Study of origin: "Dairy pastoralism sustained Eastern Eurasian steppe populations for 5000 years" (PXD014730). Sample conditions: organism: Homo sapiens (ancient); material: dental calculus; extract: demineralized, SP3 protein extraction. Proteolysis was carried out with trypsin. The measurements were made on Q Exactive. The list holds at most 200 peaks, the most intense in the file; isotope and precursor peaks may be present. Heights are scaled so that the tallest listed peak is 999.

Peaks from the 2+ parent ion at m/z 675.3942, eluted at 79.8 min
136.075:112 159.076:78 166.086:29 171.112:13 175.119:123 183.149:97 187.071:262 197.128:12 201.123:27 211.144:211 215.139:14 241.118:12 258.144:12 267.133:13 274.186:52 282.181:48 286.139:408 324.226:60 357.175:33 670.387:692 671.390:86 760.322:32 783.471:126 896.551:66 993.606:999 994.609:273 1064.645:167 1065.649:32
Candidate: DAVAPLLPGLEVR, probability 99%
Modified residues: none
Chemical formula: C61H104N16O18
Mass error: +1.8 ppm
Explained intensity: 94%
Cleavages seen: 8 of 12
Neutral mass: 1348.774 Da
Order taken from the database: D1-A2, P8-E11
Marked peaks: y9 at 993.606 | y6 at 670.387 | b3 at 286.139 | y9 13C at 994.609 | b2 at 187.071 | internal PL at 211.144 | y10 at 1064.645 | y7 at 783.471 | y1 at 175.119 | internal PL-CO at 183.149 | y6 13C at 671.390 | a2 at 159.076 | y8 at 896.551 | internal PLL at 324.226 | y2 at 274.186 | internal APL at 282.181 | b4 at 357.175 | y10 13C at 1065.649 | internal AV at 171.112 | a3 at 258.144